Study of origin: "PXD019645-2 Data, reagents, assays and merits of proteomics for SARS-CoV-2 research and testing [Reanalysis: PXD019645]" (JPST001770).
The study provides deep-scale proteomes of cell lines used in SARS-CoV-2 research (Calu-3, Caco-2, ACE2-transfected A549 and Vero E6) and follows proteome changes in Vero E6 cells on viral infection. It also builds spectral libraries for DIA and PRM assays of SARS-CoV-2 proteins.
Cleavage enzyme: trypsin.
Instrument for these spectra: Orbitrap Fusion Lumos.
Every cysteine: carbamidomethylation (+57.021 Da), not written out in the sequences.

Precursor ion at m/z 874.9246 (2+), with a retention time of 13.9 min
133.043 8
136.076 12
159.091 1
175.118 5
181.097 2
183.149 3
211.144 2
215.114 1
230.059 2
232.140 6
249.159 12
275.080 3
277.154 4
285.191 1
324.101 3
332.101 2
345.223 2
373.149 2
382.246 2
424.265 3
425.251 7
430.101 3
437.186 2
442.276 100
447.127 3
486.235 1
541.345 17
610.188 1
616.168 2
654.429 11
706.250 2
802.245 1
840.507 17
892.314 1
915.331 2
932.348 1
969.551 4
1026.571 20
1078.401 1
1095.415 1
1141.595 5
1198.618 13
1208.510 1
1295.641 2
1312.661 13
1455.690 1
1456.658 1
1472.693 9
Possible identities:
1. LYCNGDGEWLVPIGR 99%
Error: -0.3 ppm
Intensity explained: 94%
Observed mass: 1747.835 Da
Fragment annotation:
imm(C(cam))	133.043
imm(Y)	136.076
imm(W)	159.091
y1	175.118
int. PI-CO	183.149
int. PI	211.144
y2-NH3	215.114
y2	232.140
a2	249.159
int. CN	275.080
b2	277.154
int. YC	324.101
int. CNG	332.101
y3	345.223
int. GEW	373.149
y4-H2O	424.265
y4-NH3	425.251
b3	437.186
y4	442.276
int. CNGD	447.127
int. GEWL	486.235
y5	541.345
y6	654.429
b6-NH3	706.250
y7	840.507
b8-NH3	892.314
y8	969.551
y9	1026.571
b9-NH3	1078.401
b9	1095.415
y10	1141.595
y11	1198.618
b10	1208.510
y12-NH3	1295.641
y12	1312.661
y13	1472.693